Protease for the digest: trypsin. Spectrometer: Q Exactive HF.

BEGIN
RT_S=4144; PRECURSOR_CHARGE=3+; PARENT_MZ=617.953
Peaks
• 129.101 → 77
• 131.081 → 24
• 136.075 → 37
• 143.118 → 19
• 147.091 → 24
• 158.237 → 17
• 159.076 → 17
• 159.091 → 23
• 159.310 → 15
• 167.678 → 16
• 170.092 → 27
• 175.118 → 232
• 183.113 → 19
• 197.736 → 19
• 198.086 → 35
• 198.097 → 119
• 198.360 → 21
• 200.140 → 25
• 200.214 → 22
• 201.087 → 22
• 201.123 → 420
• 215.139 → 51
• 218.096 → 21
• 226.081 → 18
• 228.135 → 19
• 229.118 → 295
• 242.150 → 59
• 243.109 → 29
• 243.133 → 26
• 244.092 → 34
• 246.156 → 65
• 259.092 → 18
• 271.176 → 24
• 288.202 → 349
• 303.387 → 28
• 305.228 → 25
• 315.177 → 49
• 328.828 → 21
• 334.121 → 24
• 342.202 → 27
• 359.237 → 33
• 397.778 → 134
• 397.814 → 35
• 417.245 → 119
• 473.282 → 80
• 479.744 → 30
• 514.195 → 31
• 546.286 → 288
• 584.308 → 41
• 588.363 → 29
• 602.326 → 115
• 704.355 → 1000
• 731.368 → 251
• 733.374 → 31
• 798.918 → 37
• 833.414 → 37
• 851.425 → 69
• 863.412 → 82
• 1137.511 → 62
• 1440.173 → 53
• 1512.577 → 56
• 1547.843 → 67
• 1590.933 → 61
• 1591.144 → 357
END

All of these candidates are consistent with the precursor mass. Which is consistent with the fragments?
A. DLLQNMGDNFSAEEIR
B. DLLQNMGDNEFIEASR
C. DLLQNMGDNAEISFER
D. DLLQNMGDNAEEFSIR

A, sequence DLLQNMGDNFSAEEIR.

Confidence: 99%
Assignments:
- y6+, 704.355
- a2+, 201.123
- y2+, 288.202
- b2+, 229.118
- y4+, 546.286
- y1+, 175.118
- y3+, 417.245
- y7+, 851.425
- y10+, 1137.511
- int. LQ, 242.150
- int. EI-CO, 215.139
- b5+, 584.308
- y7-H2O+, 833.414
- int. QN, 243.109
- b3+, 342.202
- int. EI, 243.133
- y2-NH3+, 271.176
- int. SA-CO, 131.081
- int. AE, 201.087
- int. EE, 259.092
- int. SA, 159.076
Further peaks fit a co-eluting peptide: AKLESTLDEMEENLAR (3+), giving b2+ 200.140, y2+ 246.156, y3+ 359.237, y4+ 473.282, y5+ 602.326, y6+ 731.368